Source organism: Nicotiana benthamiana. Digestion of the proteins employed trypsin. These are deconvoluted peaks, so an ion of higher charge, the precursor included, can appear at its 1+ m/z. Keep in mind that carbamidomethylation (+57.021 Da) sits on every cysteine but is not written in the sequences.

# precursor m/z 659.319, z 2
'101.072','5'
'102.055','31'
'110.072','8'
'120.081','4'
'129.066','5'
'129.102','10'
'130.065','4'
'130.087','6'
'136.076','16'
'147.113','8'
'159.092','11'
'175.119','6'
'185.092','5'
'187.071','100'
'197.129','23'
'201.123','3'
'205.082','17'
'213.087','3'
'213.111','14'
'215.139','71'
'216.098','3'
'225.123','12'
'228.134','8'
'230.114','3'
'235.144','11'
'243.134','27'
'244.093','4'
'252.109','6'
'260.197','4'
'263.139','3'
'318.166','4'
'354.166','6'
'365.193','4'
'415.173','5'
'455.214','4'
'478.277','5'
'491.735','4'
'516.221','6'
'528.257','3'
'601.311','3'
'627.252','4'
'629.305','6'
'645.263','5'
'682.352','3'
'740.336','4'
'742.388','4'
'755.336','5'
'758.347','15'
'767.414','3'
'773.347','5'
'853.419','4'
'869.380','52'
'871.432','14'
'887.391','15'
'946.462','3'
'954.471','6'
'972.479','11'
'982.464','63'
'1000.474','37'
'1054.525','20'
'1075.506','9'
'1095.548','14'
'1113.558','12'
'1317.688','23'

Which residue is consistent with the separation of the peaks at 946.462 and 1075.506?
Subtraction gives 129.044, which matches the residue mass of glutamate (E) (129.043).

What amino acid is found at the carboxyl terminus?
The residue is glycine (G).

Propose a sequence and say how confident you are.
{"EIETYHNLLEG": 0.99}

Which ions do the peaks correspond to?
187.071: y2-H2O, 215.139: a2, 982.464: b8-H2O, 869.380: b7-H2O, 1000.474: b8, 102.055: a1, 243.134: b2, 205.082: y2, 136.076: immonium Y, 887.391: b7, 1095.548: b9-H2O, 1113.558: b9, 225.123: b2-H2O, 972.479: a8, 1075.506: y9, 110.072: immonium H, 228.134: internal NL, 516.221: internal TYHN, 252.109: internal HN, 354.166: b3-H2O, 755.336: b6-H2O, 773.347: b6, 415.173: internal YHN, 478.277: internal HNLL, 491.735: b8-H2O 2+, 318.166: y3, 455.214: b4-H2O, 365.193: internal HNL, 946.462: y8, 682.352: y6, 528.257: internal YHNL